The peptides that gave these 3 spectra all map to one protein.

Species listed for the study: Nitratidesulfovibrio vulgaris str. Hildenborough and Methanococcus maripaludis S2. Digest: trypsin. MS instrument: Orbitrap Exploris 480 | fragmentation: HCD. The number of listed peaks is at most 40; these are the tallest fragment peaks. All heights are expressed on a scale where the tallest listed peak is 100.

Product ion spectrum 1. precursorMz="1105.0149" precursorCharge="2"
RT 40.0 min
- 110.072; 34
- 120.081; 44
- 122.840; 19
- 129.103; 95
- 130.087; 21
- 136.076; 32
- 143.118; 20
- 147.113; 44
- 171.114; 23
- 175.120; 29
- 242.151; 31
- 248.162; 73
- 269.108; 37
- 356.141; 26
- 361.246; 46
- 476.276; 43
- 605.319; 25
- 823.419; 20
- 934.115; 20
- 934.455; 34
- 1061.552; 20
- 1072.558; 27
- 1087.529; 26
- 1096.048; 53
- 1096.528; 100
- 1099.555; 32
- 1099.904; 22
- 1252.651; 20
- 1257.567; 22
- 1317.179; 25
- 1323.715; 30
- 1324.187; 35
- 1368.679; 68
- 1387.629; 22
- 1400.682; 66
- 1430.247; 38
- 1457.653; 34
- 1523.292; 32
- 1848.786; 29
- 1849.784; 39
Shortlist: {"GLAYSEMGRYEEAFEDLTK": "99%"}
Marked peaks:
| m/z | ion |
|---|---|
| 147.11 | y1 |
| 248.16 | y2 |
| 361.25 | y3 |
| 476.28 | y4 |
| 605.32 | y5 |
| 823.42 | y7 |
| 1400.68 | y11 |
| 171.11 | b2 |
| 242.15 | b3 |
| 1257.57 | b11 |
| 1457.65 | b13 |
| 1848.79 | b16 |
| 129.10 | y1-H2O |
| 130.09 | y1-NH3 |
| 934.46 | y8-H2O |
| 143.12 | a2 |
| 120.08 | Imm-F |
| 136.08 | Imm-Y |
| 1849.78 | b16 iso1 |

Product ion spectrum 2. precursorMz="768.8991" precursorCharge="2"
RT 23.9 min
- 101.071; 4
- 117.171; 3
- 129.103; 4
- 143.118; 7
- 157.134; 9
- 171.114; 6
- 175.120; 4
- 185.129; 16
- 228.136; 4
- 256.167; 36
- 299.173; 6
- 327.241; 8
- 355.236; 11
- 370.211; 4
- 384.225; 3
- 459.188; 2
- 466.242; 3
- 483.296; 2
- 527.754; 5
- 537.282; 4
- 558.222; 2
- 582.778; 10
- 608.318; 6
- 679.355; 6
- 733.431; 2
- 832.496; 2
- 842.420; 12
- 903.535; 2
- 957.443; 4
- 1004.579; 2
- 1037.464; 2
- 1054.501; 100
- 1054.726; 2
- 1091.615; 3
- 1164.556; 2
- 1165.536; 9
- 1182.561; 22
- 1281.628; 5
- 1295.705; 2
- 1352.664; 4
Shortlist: {"AIAVQPDYAAAYQR": "99%"}
Marked peaks:
| m/z | ion |
|---|---|
| 175.12 | y1 |
| 466.24 | y3 |
| 537.28 | y4 |
| 608.32 | y5 |
| 679.36 | y6 |
| 842.42 | y7 |
| 957.44 | y8 |
| 1054.50 | y9 |
| 527.75 | y9++ |
| 1182.56 | y10 |
| 1281.63 | y11 |
| 1352.66 | y12 |
| 185.13 | b2 |
| 256.17 | b3 |
| 355.24 | b4 |
| 483.30 | b5 |
| 1164.56 | y10-H2O |
| 1165.54 | y10-NH3 |
| 582.78 | y10-H2O++ |
| 157.13 | a2 |
| 327.24 | a4 |
| 143.12 | internal AV-CO |
| 171.11 | internal AV |
| 228.14 | internal VQ |
| 299.17 | internal AVQ |
| 101.07 | Imm-Q |

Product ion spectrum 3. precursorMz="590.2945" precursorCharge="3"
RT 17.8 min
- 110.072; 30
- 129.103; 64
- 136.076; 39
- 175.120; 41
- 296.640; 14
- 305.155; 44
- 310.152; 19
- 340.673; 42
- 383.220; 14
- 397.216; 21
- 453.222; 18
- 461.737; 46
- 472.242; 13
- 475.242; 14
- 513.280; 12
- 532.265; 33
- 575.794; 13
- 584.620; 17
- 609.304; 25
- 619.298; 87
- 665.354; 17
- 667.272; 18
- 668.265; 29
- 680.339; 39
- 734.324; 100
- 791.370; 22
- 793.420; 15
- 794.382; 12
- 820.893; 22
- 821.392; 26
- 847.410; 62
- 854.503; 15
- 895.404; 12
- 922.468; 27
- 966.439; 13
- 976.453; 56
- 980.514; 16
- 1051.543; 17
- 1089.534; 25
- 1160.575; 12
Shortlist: {"KDLDHALELDSGYHR": "99%"}
Marked peaks:
| m/z | ion |
|---|---|
| 175.12 | y1 |
| 475.24 | y3 |
| 532.27 | y4 |
| 619.30 | y5 |
| 310.15 | y5++ |
| 734.32 | y6 |
| 847.41 | y7 |
| 976.45 | y8 |
| 1089.53 | y9 |
| 1160.58 | y10 |
| 820.89 | y14++ |
| 472.24 | b4 |
| 609.30 | b5 |
| 305.16 | b5++ |
| 680.34 | b6 |
| 340.67 | b6++ |
| 793.42 | b7 |
| 397.22 | b7++ |
| 922.47 | b8 |
| 461.74 | b8++ |
| 575.79 | b10++ |
| 296.64 | b5-NH3++ |
| 453.22 | b8-NH3++ |
| 584.62 | prec-NH3+++ |
| 110.07 | Imm-H |
| 136.08 | Imm-Y |
| 821.39 | y14++ iso1 |

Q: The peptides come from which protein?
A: TPR domain protein (DVU_2628, Q728H5, Nitratidesulfovibrio vulgaris).

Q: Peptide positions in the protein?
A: AIAVQPDYAAAYQR (72-85), GLAYSEMGRYEEAFEDLTK (87-105), KDLDHALELDSGYHR (134-148).

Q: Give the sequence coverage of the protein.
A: Of the 192 residues in the protein, the peptides cover 48, or 25%.